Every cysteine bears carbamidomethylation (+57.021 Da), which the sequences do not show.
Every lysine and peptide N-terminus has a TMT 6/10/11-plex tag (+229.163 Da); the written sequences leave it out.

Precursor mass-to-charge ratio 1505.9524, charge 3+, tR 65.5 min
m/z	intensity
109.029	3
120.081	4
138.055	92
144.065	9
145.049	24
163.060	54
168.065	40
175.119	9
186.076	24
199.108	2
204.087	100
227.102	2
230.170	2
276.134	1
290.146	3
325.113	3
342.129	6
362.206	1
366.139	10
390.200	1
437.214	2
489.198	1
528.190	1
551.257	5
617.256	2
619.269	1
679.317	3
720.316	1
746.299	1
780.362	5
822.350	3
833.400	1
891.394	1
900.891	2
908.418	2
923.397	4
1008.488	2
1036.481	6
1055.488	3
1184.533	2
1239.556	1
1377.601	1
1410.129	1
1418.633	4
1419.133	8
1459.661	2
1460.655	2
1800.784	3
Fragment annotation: nothing assigned
Putative peptide: no reliable match
Neutral mass: 4514.835 Da

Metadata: The biological material was derived from Homo sapiens. Recorded for this sample: run type: fraction series; material: corneal stroma tissue (surgical lenticule); clinical group: myopia; tmt channels: low myopia (3 pools) and high myopia (3 pools); fraction: fraction 2. Protease: trypsin. The spectra come from Q Exactive, and fragmentation was by HCD.